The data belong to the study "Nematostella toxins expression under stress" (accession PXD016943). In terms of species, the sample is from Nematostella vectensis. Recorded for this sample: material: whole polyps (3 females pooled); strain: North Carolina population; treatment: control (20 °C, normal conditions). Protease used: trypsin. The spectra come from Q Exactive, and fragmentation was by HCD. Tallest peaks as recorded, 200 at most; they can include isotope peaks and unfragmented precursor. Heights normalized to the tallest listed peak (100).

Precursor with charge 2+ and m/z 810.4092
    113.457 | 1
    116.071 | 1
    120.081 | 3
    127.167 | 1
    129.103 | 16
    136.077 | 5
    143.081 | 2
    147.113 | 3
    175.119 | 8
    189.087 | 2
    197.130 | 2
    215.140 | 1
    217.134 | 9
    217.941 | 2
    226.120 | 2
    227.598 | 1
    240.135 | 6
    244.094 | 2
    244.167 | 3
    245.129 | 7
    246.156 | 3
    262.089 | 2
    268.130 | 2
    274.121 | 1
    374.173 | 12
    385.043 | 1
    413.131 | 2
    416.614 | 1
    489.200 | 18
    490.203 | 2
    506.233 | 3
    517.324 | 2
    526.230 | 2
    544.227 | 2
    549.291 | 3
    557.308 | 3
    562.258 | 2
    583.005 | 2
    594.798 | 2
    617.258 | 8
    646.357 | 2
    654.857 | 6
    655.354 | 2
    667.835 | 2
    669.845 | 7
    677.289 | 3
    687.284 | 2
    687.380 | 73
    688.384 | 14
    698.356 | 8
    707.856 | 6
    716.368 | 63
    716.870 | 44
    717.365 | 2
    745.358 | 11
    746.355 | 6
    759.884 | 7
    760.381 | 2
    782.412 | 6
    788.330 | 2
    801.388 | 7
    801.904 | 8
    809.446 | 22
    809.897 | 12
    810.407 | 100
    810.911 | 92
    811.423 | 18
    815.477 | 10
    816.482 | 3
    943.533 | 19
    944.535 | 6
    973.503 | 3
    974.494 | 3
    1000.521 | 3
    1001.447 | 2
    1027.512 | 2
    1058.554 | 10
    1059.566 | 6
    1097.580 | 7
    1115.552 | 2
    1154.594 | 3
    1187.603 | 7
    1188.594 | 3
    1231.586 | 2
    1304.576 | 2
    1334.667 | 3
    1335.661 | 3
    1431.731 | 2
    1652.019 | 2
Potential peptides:
1) TSPFEDQKPGTSGLR (confidence 0.99)
PTMs: none
Precursor mass error: +5.4 ppm
Intensity explained: 74%
Bonds covered: 9 of 14
From protein: phosphoglucomutase (alpha-D-glucose-1,6-bisphosphate-dependent) (NEMVEDRAFT_v1g235307, A7SDH5)
Protein positions: 9-23
Observed mass: 1618.804 Da
Peptide ends: one end was not made by the enzyme
Interpreted peaks: 810.407 -> prec++, 810.911 -> prec++ 13C, 687.380 -> y7, 716.368 -> y13++, 716.870 -> y13++ 13C, 943.533 -> y9, 489.200 -> internal PFED, 688.384 -> y7 13C, 374.173 -> internal PFE, 745.358 -> internal PFEDQK, 815.477 -> y8, 1058.554 -> y10, 217.134 -> internal PF-CO, 801.904 -> prec-NH3++, 617.258 -> internal PFEDQ, 175.119 -> y1, 1187.603 -> y11, 759.884 -> y14++, 245.129 -> internal PF, 746.355 -> internal PFEDQK 13C, 944.535 -> y9 13C, 1059.566 -> y10 13C, 707.856 -> y13-NH3++, 120.081 -> F immonium, 677.289 -> b6, 1335.661 -> y12 13C, 816.482 -> y8 13C, 1334.667 -> y12, 1431.731 -> y13, 760.381 -> y14++ 13C, 189.087 -> b2, 717.365 -> y13++ 13C2, 490.203 -> internal PFED 13C, 244.094 -> internal DQ, 667.835 -> y12++, 562.258 -> b5, 268.130 -> b3-H2O